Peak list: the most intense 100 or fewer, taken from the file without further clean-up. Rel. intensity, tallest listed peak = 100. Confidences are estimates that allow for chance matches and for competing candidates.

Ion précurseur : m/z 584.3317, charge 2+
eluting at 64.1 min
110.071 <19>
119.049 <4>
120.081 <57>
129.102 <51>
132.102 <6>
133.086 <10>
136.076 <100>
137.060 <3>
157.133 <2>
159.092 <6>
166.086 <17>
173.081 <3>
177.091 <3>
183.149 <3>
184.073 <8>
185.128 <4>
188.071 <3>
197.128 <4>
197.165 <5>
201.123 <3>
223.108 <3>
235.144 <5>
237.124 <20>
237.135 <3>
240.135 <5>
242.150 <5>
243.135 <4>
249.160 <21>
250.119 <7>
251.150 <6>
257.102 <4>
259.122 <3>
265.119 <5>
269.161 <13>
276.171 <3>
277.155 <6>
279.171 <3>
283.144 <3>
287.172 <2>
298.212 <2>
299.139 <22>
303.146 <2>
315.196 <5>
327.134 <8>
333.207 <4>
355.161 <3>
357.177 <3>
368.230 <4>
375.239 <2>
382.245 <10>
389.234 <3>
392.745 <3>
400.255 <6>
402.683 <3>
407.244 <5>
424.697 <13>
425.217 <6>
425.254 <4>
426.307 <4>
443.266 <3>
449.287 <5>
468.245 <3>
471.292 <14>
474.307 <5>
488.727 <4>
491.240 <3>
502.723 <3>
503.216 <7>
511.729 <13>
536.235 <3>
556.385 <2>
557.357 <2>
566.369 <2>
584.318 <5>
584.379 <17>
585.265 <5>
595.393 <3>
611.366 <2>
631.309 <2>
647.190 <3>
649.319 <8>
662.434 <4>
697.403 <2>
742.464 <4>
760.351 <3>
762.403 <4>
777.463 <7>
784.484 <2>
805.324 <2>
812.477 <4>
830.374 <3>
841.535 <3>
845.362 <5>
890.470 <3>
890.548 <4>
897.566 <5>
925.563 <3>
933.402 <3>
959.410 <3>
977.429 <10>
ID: YYVFKVVHL 0.99
Monoisotopic mass: 1166.6488 Da; Precursor mass error: +0.0 ppm; Matched intensity: 35%; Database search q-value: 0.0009; From protein: GPI inositol-deacylase (PGAP1, Q75T13); Protein positions: 758-766; Organism: Homo sapiens; Observed mass: 1166.649 Da
Annotation:
| m/z | ion |
|---|---|
| 136.08 | immonium Y |
| 120.08 | immonium F |
| 299.14 | a_2 |
| 110.07 | immonium H |
| 269.16 | y_2 |
| 327.13 | b_2 |
| 132.10 | y_1 |
| 251.15 | y_2-18 |
| 474.31 | int(VFKV) |
| 449.29 | y_4-18 |
| 742.46 | y_6 |
| 368.23 | y_3 |
| 595.39 | y_5 |
| 841.54 | y_7 |
| 375.24 | int(VFK) |

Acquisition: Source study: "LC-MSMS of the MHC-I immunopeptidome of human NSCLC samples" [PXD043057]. The biological source of the sample is Homo sapiens. The sample: material: lung tumor tissue; clinical group: non-small cell lung carcinoma; extract: MHC class I immunoprecipitation (W6/32), eluted peptides. These peptides were analyzed without prior protease digestion. Spectra were acquired on orbitrap.